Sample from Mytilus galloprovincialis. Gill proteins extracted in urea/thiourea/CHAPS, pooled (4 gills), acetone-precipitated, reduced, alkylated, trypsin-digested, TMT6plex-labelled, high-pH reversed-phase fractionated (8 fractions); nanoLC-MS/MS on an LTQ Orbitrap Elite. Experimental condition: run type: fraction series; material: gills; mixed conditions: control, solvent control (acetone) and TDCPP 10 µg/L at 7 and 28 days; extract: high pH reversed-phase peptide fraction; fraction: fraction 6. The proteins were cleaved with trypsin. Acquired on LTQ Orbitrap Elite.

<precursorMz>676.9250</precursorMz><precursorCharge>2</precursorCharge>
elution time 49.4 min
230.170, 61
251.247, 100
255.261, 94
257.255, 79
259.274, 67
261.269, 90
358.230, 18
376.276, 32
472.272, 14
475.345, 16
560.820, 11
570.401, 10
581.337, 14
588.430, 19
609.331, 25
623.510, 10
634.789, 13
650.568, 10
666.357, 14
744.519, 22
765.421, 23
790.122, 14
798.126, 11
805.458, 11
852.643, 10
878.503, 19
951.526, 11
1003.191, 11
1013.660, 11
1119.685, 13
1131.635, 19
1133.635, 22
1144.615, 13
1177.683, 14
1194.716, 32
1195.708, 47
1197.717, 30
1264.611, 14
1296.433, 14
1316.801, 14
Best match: (+229.16)-QNHGVLVK(+229.16) (prob. 0.99)
PTMs: a TMT 6/10/11-plex tag on the N-terminus and a TMT 6/10/11-plex tag on K8
Calculated mass: 1351.8342 Da
Matched intensity: 26%
Backbone bonds with an ion: 7 of 7
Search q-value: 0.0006
Protein: Rootletin (MGAL_10B000947, A0A8B6DRF6)
Residues: 143-150
Annotation:
230.170, 61 "tag ion"
251.247, 100 "?"
255.261, 94 "?"
257.255, 79 "?"
259.274, 67 "?"
261.269, 90 "?"
358.230, 18 "b1"
376.276, 32 "y1"
472.272, 14 "b2"
475.345, 16 "y2"
560.820, 11 "?"
570.401, 10 "?"
581.337, 14 "a3"
588.430, 19 "y3"
609.331, 25 "b3"
623.510, 10 "?"
634.789, 13 "?"
650.568, 10 "?"
666.357, 14 "b4"
744.519, 22 "y5"
765.421, 23 "b5"
790.122, 14 "?"
798.126, 11 "?"
805.458, 11 "?"
852.643, 10 "?"
878.503, 19 "b6"
951.526, 11 "?"
1003.191, 11 "?"
1013.660, 11 "?"
1119.685, 13 "?"
1131.635, 19 "?"
1133.635, 22 "?"
1144.615, 13 "?"
1177.683, 14 "?"
1194.716, 32 "?"
1195.708, 47 "?"
1197.717, 30 "?"
1264.611, 14 "?"
1296.433, 14 "?"
1316.801, 14 "?"